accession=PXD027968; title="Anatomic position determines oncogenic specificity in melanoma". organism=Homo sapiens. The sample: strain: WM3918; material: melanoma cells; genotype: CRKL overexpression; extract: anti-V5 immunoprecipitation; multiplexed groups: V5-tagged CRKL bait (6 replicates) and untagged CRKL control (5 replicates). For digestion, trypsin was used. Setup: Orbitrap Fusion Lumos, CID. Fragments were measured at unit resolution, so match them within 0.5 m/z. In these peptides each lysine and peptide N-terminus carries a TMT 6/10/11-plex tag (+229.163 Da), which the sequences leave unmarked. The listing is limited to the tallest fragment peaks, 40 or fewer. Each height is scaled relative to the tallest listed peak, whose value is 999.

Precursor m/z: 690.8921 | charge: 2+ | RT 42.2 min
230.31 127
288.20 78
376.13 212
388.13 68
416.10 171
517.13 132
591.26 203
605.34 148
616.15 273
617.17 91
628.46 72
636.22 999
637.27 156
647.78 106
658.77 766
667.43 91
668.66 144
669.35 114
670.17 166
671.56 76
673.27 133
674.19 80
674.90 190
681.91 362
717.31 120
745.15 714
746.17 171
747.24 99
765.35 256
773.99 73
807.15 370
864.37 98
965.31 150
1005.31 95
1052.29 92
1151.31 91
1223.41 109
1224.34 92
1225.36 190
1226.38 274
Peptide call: GETVEPYK
Confidence in the match: very strong, 99%
Intensity explained: 50% | Backbone bonds with an ion: 5 of 7 | Protein match: ATP-dependent RNA helicase A (DHX9, Q08211) | Position in protein: 268-275 | Taxon: Homo sapiens | Order taken from the database: G1-E2, P6-Y7
Fragment annotation: 376.13 = y1; 636.22 = y3; 765.35 = y4; 864.37 = y5; 965.31 = y6; 416.10 = b2; 517.13 = b3; 616.15 = b4; 745.15 = b5; 1005.31 = b7; 388.13 = a2; 681.91 = precursor-H2O^2; 617.17 = b4 iso1; 637.27 = y3 iso1; 746.17 = b5 iso1